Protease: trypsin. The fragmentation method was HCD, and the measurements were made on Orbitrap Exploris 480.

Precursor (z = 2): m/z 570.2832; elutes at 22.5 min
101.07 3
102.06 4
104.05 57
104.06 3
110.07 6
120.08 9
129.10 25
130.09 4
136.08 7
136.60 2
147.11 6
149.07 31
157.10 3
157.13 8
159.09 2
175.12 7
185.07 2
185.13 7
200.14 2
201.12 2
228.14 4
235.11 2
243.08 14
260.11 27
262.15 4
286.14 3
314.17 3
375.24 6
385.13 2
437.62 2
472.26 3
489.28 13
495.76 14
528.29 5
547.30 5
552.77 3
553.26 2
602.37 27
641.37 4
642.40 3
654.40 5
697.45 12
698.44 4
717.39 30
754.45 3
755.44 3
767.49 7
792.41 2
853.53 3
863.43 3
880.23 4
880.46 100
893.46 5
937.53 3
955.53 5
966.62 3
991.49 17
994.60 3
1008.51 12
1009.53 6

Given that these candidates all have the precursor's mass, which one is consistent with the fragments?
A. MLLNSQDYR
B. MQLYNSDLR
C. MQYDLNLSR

The answer is MQYDLNLSR, option C. Matches (b and y ions) = 3 for A, 4 for B and 9 for C.

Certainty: almost certain
What each peak is: 880.46 is y7; 104.05 is immonium M; 717.39 is y6; 602.37 is y5; 260.11 is b2; 991.49 is y8-NH3; 243.08 is b2-NH3; 495.76 is y8-H2O^2; 489.28 is y4; 1008.51 is y8; 136.08 is immonium Y; 175.12 is y1; 375.24 is y3; 262.15 is y2; 228.14 is internal LN; 472.26 is y4-NH3; 863.43 is y7-NH3; 101.07 is immonium Q; 200.14 is internal LN-CO; 201.12 is internal LS